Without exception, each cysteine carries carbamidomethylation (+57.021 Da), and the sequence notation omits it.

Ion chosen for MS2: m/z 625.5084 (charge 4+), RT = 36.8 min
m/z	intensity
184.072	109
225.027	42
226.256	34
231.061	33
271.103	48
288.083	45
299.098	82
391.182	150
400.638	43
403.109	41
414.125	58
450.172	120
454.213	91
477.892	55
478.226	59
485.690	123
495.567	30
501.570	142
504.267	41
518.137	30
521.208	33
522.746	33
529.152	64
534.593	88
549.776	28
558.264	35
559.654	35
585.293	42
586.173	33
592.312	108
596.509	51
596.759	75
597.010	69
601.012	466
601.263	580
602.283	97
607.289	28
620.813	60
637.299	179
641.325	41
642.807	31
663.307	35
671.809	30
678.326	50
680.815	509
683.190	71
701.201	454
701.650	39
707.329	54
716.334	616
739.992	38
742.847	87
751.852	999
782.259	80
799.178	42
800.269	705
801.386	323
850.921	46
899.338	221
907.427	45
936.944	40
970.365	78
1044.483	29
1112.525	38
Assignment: S(+79.97)GGDDDGDVVAASASAHHEHIKDE
ID confidence: 99%
Chemical formula: C97H148N31O45P
Theoretical neutral mass: 2497.9983 Da
Share of listed intensity explained: 84%
Cleavages seen: 17 of 23
Source protein: Universal stress protein PHOS32 (PHOS32, Q8VYN9)
Measured neutral mass: 2498.004 Da
Order not fixed by the main ion series: S1-G2, G7-D8, A14-S15, H18-E19, K22-E24
Ions assigned: {"391.182": "y3", "504.267": "y4", "641.325": "y5", "907.427": "y7", "454.213": "y7(2+)", "1044.483": "y8", "522.746": "y8(2+)", "558.264": "y9(2+)", "637.299": "y11(2+)", "680.815": "y12(2+)", "716.334": "y13(2+)", "477.892": "y13(3+)", "751.852": "y14(2+)", "501.570": "y14(3+)", "801.386": "y15(2+)", "534.593": "y15(3+)", "850.921": "y16(2+)", "936.944": "y18(2+)", "663.307": "y19(3+)", "701.650": "y20(3+)", "739.992": "y21(3+)", "225.027": "b2", "799.178": "b8", "671.809": "y12-H2O(2+)", "707.329": "y13-H2O(2+)", "742.847": "y14-H2O(2+)", "184.072": "b3-H3PO4", "299.098": "b4-H3PO4", "414.125": "b5-H3PO4", "529.152": "b6-H3PO4", "586.173": "b7-H3PO4", "701.201": "b8-H3PO4", "800.269": "b9-H3PO4", "899.338": "b10-H3PO4", "970.365": "b11-H3PO4", "601.012": "p-H3PO4(4+)", "231.061": "internal DD", "288.083": "internal GDD", "403.109": "internal GDDD", "478.226": "y13(3+) 13C", "601.263": "p-H3PO4(4+) 13C"}

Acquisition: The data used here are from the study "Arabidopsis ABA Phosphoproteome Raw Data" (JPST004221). Material from Arabidopsis thaliana was analysed. Conditions of this sample: strain: Col-0; genotype: wild type; material: root; treatment: abscisic acid (ABA); dose: 50 µM; time: 0 min; extract: phosphopeptide enrichment (HAMMOC). The digest was prepared with trypsin. Acquisition: HCD on Q Exactive.